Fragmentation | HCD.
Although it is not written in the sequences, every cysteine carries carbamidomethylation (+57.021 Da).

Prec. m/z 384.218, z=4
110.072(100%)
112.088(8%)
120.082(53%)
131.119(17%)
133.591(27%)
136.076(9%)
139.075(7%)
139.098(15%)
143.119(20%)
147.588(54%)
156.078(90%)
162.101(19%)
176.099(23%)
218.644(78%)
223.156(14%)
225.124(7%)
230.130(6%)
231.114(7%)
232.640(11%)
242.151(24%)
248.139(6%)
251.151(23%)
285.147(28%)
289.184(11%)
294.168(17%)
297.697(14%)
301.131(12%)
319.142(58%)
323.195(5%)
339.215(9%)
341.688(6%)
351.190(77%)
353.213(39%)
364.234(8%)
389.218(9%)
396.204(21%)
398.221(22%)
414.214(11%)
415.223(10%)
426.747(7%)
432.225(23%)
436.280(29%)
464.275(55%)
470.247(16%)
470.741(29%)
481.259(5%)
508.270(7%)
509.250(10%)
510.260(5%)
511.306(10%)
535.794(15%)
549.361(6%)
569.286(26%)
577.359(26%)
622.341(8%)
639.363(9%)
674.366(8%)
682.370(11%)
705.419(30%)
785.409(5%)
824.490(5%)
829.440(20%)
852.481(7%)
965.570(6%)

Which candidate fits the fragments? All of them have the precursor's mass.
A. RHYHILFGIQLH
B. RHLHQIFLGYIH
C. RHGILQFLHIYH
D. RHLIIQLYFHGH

Best fit: C

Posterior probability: 99%
Explained peaks:
110.07 H immonium
156.08 y1+
351.19 b3+
319.14 y2+
464.28 b4+
147.59 b2++
120.08 F immonium
353.21 b6++
705.42 b6+
470.74 y7-NH3++
436.28 a4+
285.15 y4++
569.29 y4+
577.36 b5+
242.15 internal-LQ
176.10 b3++
432.23 y3+
251.15 internal-LH
398.22 internal-FLH
829.44 y6+
294.17 b2+
535.79 y8++
223.16 internal-LH-CO
301.13 y2-H2O+
289.18 b5++
414.21 y3-H2O+
232.64 b4++
682.37 y5+
511.31 internal-FLHI
415.22 y6++
389.22 internal-LQF
136.08 Y immonium
364.23 internal-LHI
112.09 R-NH3 immonium
139.08 b2-NH3++
426.75 b7++
852.48 b7+
549.36 a5+
341.69 y5++
965.57 b8+
824.49 a7+
323.20 a3+